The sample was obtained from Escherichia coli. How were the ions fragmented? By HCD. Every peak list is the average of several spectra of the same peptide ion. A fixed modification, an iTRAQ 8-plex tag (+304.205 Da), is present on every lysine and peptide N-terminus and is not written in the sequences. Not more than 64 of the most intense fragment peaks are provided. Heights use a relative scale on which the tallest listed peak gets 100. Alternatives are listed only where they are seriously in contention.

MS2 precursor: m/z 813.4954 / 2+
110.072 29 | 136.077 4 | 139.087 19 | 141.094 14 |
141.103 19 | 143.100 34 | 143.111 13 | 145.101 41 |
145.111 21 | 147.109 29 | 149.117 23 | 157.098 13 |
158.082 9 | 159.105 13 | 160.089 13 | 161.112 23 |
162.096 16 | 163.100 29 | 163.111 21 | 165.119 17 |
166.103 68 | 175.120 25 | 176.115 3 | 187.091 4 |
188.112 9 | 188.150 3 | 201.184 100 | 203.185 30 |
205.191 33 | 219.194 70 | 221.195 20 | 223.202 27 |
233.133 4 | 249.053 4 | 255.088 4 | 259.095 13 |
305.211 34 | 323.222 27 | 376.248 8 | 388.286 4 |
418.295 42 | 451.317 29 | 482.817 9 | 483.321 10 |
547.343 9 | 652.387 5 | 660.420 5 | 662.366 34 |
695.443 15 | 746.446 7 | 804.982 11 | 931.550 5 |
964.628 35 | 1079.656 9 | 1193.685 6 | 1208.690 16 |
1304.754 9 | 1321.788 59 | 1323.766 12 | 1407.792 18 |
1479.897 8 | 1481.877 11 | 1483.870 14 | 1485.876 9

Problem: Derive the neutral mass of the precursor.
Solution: M = (m/z − 1.00728) × 2 = 1624.976 Da.

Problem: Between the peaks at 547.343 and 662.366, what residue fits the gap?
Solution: The gap is 115.023, which matches aspartate (D), residue mass 115.027.

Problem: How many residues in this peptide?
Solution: Peptide length = 8 residues.

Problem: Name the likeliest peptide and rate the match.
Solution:
#1 IEDLRPFK (0.99)

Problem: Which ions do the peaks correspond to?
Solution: 451.317 = y1 +K, 695.443 = y3 +PF, 964.628 = y5 +LR, 482.817 = y5(2+), 1079.656 = y6 +D, 1208.690 = y7 +E, 418.295 = b1 +I, 547.343 = b2 +E, 662.366 = b3 +D, 931.550 = b5 +LR, 804.982 = prec-NH3(2+), 305.211 = tag ion, 483.321 = y5(2+)+i